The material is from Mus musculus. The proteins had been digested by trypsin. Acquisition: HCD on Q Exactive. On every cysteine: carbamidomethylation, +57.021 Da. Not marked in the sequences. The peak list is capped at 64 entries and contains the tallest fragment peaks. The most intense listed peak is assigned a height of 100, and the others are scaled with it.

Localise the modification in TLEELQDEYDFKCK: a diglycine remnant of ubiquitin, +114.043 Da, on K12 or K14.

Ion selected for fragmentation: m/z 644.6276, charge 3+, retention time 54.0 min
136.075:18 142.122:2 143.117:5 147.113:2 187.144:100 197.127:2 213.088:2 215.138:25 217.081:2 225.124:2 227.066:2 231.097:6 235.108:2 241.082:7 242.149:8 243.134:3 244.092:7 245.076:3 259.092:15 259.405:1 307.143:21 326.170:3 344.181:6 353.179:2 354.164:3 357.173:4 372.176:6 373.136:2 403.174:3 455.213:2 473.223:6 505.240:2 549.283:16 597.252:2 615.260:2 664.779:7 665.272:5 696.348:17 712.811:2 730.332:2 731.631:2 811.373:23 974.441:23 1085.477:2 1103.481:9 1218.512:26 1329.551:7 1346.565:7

The modified residue is K12: TLEELQDEYDFK[GG]CK. K12, not K14, is consistent with y1 at 147.113 and y2 at 307.143.

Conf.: confident
Marked peaks:
immonium Y: 136.075
y1: 147.113
a2: 187.144
b2-H2O: 197.127
b2: 215.138
int. DE-CO: 217.081
int. LE-H2O: 225.124
int. DE-H2O: 227.066
int. EE-CO: 231.097
int. EE-H2O: 241.082
int. LQ: 242.149
int. LE: 243.134
int. QD: 244.092
int. DE: 245.076
int. EE: 259.092
y2: 307.143
b3-H2O: 326.170
b3: 344.181
int. LEE-H2O: 354.164
int. LEE: 372.176
int. QDE: 373.136
int. K[GG]C: 403.174
b4-H2O: 455.213
b4: 473.223
int. DFK[GG]: 505.240
y3: 549.283
y9-H2O 2+: 664.779
y9-NH3 2+: 665.272
y4: 696.348
y10 2+: 730.332
y5: 811.373
y6: 974.441
y7-H2O: 1085.477
y7: 1103.481
y8: 1218.512
y9-NH3: 1329.551
y9: 1346.565